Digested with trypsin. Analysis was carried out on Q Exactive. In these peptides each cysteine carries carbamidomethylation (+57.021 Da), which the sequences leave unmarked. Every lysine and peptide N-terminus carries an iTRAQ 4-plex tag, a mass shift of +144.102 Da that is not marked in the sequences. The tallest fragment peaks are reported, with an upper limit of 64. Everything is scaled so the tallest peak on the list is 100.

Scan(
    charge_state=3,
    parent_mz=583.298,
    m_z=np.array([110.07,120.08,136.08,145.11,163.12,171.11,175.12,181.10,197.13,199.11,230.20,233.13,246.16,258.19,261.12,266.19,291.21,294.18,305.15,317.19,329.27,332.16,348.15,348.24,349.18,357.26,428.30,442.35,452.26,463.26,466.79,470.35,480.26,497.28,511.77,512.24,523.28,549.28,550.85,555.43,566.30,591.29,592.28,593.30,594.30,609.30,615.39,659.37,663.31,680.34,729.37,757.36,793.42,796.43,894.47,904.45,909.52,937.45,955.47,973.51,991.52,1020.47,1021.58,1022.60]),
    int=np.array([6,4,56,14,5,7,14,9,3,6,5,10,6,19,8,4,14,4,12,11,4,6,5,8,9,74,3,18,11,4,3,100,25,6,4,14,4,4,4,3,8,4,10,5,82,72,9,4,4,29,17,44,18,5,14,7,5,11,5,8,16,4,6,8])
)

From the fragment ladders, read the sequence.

The precursor has m/z 583.298 and charge 3+, which gives a neutral mass of 1746.872 Da.

In the y series, reading runs from the C-terminus and begins at water plus a proton (19.018):
y1 175.12: +156.10 = R
y3 349.18: +174.06 = a mass that would fit S + S
y4 512.24: +163.06 = Y
y5 609.30: +97.06 = P
y6 680.34: +71.04 = A
y7 793.42: +113.08 = L/I
y8 894.47: +101.05 = T
y9 991.52: +97.05 = P
Remainder from the last y ion to MH+: 756.36 = unidentified residues

From a start of one proton (1.007), the b ions read from the N-terminal end:
b1 246.16: +245.15 = T with the terminal +144.10
b2 317.19: +71.03 = A
b3 480.26: +163.07 = Y
b4 594.30: +114.04 = N
b5 757.36: +163.06 = Y
b7 955.47: +198.11 = maybe P + T; order not shown

These singly charged ions give only part of the sequence: TAYNYPTLAPY<gap 174.06>R. Read L as L or I.

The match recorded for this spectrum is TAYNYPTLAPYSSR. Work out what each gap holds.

174.06 = SS (calculated 174.064)
Its calculated mass is 1746.870 Da, and the precursor gives 1746.872.

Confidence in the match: high, 99%
Annotation:
175.12  y1
349.18  y3
512.24  y4
609.30  y5
305.15  y5++
680.34  y6
793.42  y7
894.47  y8
991.52  y9
246.16  b1
317.19  b2
480.26  b3
594.30  b4
757.36  b5
955.47  b7
332.16  y3-NH3
591.29  y5-H2O
592.28  y5-NH3
663.31  y6-NH3
973.51  y9-H2O
937.45  b7-H2O
452.26  a3
566.30  a4
729.37  a5
171.11  int(PT-CO)
181.10  int(PT-H2O)
199.11  int(PT)
233.13  int(YP-CO)
261.12  int(YP)
348.15  int(PYS)
136.08  immonium Y
145.11  cleaved tag